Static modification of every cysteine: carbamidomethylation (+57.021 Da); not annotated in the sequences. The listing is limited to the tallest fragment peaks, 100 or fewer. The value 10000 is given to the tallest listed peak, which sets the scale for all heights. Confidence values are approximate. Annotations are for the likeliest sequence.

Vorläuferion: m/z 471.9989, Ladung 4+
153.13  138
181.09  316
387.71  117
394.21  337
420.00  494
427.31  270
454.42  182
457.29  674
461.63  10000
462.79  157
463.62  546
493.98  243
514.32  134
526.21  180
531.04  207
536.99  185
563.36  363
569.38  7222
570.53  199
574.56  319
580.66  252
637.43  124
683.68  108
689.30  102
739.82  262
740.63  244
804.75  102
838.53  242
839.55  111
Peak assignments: 181.09 b1, 394.21 y10^3+, 420.00 y7^2+, 493.98 y13^3+, 569.38 y15^3+, 739.82 y13^2+, 838.53 y7, 839.55 y7 iso1
Best hit: [+43.0058]-HPELADKNVPNLHVMK, 85%
Theoretical neutral mass: 1883.9676 Da
Precursor error: -0.6 ppm
Intensity explained: 39%
Stretches of unproven order: P2-E3, L4-D6, K7-V9, P10-K16

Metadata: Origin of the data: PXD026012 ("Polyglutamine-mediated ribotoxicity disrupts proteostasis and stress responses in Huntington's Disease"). The study's record names Homo sapiens and Mus musculus. Experimental condition: method: CID, ion trap MS/MS peak list (MaxQuant). Digest: trypsin. The fragment scans are low resolution (about ±0.5 m/z).